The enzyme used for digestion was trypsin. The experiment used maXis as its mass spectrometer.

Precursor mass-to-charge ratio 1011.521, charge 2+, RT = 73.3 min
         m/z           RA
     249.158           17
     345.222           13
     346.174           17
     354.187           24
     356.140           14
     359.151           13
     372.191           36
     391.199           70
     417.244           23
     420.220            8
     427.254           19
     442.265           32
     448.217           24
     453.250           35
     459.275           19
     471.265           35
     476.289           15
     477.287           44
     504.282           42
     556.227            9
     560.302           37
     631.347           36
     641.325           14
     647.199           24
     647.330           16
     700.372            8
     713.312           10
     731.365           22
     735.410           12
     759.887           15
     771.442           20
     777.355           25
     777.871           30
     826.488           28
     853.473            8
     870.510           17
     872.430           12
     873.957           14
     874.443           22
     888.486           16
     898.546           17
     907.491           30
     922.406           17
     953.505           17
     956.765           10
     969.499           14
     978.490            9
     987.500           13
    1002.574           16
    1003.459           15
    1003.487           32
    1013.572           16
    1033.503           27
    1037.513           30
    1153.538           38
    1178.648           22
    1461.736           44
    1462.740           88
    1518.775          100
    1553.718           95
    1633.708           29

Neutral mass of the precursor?
2021.027 Da, the result of (m/z minus 1.00728) times 2.

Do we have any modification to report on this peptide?
Yes, the peptide is modified: carbamidomethylation on C11.

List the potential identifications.
YINLGPIVDFC[Carbamidomethyl]VVDLER
Conf.: firm

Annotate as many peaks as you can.
249.158: a2
391.199: b3
417.244: y3
427.254: int. VVDL
476.289: a4
504.282: b4
631.347: y5
641.325: b6-NH3
731.365: y12^2
759.887: y13^2
771.442: b7
853.473: b8-NH3
870.510: b8
872.430: y7-H2O
1037.513: y8
1461.736: y12
1518.775: y13